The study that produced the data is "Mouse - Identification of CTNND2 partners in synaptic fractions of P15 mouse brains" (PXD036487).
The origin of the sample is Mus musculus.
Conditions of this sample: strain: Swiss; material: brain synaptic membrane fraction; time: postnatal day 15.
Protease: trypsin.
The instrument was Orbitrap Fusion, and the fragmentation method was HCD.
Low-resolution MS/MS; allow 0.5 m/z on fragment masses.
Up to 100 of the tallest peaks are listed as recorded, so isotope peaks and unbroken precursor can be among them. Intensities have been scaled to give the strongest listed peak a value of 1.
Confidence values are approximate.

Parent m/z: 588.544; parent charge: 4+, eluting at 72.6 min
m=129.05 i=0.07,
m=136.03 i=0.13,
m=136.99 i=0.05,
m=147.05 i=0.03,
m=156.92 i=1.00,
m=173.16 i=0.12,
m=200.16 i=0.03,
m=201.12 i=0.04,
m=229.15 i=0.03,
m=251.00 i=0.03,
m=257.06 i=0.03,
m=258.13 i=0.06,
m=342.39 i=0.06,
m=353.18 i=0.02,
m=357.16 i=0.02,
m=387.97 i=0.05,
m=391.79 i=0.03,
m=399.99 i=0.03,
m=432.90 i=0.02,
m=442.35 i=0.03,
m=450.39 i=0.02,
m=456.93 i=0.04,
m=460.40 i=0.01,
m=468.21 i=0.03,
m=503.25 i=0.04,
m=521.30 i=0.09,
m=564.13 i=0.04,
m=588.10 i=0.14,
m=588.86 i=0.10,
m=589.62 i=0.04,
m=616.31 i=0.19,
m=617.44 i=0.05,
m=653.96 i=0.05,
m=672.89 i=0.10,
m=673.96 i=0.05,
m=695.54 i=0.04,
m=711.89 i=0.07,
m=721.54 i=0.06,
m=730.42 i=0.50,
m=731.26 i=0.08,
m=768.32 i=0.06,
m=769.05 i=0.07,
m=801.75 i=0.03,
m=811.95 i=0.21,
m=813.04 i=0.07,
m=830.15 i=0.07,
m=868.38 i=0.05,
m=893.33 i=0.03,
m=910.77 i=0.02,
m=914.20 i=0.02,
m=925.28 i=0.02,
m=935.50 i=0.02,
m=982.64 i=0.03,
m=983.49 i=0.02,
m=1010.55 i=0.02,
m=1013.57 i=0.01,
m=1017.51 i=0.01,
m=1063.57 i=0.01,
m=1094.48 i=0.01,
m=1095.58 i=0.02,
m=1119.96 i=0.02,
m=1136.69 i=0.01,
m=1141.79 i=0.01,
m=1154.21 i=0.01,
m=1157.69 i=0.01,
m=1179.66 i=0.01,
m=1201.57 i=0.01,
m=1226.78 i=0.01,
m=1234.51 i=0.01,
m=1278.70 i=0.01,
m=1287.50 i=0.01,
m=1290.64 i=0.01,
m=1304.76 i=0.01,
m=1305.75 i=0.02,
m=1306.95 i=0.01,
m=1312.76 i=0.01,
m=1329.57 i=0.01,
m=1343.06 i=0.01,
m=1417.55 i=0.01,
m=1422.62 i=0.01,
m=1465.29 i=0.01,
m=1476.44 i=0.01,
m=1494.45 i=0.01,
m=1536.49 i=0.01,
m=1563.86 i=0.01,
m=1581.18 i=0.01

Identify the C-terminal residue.
Lysine, written K.

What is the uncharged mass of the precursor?
Taking the proton mass 1.00728 off the m/z and then multiplying by 4 gives 2350.147 Da.

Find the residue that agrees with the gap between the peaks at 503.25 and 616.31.
A residue mass of 113.08, that of leucine or isoleucine (L/I), matches the observed gap of 113.06.

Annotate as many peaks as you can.
136.03  immonium Y
147.05  y1
257.06  y2-H2O
442.35  b3
456.93  b7++
503.25  y4
521.30  b8++
616.31  y5
617.44  y5 iso1
672.89  b11++
730.42  b12++
811.95  b13++
868.38  b14++
925.28  b15++
982.64  b16++

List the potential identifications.
RERDLELEMGDDYILDLQK
P(correct): 99%